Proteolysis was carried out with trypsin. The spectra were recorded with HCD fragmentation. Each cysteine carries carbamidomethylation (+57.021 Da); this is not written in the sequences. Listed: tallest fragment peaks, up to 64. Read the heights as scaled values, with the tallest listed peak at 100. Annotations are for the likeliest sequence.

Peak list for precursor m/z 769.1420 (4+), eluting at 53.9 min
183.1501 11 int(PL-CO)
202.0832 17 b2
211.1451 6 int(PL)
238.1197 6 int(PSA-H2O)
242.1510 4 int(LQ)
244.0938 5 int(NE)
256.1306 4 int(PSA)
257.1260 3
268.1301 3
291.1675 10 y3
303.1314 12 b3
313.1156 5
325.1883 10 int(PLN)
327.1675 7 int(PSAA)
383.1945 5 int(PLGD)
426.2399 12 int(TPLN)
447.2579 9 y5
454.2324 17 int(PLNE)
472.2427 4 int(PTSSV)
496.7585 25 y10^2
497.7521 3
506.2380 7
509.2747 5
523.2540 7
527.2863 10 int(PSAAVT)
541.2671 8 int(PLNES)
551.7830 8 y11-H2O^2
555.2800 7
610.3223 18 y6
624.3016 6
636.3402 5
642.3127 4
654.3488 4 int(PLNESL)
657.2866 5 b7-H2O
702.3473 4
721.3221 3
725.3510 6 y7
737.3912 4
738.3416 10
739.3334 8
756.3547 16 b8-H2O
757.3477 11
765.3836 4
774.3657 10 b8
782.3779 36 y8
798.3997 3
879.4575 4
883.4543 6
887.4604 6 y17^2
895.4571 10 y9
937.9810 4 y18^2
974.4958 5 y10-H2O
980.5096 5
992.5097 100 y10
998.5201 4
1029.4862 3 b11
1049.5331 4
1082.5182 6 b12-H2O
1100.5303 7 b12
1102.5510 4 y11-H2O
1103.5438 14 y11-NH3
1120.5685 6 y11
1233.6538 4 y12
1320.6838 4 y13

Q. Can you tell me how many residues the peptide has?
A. 31 residues.

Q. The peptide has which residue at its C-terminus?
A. K, that is, lysine.

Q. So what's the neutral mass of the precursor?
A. 3072.539 Da, the result of (m/z minus 1.00728) times 4.

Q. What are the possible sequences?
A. SNTPTSSVPSAAVTPLNESLQPLGDYGVGSK
Certainty: 99%